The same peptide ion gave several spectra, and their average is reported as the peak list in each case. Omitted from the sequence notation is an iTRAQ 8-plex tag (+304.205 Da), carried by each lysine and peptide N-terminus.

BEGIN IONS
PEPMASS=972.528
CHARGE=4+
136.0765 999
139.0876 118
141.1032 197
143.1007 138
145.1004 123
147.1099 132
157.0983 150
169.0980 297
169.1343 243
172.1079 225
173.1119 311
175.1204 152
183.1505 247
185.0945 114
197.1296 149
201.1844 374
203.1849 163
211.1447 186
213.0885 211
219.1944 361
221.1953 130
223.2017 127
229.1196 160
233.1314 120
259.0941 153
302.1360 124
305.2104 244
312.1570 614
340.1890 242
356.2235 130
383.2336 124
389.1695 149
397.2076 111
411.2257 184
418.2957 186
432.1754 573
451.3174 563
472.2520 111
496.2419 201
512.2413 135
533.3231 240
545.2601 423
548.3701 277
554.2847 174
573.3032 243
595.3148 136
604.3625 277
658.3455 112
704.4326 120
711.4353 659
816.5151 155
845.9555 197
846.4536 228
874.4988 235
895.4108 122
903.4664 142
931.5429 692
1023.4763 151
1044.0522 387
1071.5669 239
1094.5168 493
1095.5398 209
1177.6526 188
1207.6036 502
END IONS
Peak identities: 175.1204 (y1+) | 472.2520 (y4+) | 573.3032 (y5+) | 1177.6526 (y8+) | 845.9555 (y13++) | 418.2957 (b1+) | 533.3231 (b2+) | 604.3625 (b3+) | 816.5151 (b5+) | 931.5429 (b6+) | 312.1570 (int(PVD)) | 411.2257 (int(PVDV)) | 496.2419 (int(PSPVD)) | 595.3148 (int(PSPVDV)) | 136.0765 (imm Y) | 305.2104 (tag ion) | 846.4536 (y13++ M+1)
Candidates:
* LDAVIDYLPSPVDVPAINGILDDGKDTPAER (good)
Chemical formula: C159[13C]14H280N42[15N]2O56; Share of listed intensity explained: 32%; Backbone bonds with an ion: 10 of 30; From protein: Elongation factor G (fusA, P0A6M8); Position in protein: 279-309; Species: Escherichia coli; Order taken from the database: V4-I5, Y7-N18, G19-D23, G24-D26, P28-E30

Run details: Sample from Escherichia coli. Fragmentation was carried out by HCD.